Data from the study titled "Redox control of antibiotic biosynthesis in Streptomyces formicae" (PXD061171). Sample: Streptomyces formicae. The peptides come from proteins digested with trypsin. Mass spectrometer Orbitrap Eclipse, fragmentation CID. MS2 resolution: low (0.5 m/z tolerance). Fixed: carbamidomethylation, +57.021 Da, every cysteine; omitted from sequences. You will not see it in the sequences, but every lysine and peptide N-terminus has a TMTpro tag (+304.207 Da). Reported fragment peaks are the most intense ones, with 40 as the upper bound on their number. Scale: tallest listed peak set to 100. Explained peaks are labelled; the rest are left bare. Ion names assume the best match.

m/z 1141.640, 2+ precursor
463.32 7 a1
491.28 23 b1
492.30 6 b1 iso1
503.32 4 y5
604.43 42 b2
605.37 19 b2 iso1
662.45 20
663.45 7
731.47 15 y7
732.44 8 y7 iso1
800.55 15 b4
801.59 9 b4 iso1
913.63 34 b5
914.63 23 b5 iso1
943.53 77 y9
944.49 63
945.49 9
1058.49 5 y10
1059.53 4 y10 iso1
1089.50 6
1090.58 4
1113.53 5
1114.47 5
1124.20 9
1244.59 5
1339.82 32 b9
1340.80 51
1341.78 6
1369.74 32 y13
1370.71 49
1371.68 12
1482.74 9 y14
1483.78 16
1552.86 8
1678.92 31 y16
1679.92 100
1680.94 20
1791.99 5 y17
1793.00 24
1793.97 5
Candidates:
  WLPVLPTLDPDVEGAVTR 0.90
Chemical formula: C99[13C]7H169N23[15N]2O30 | Intensity explained: 49% | Neutral mass: 2281.265 Da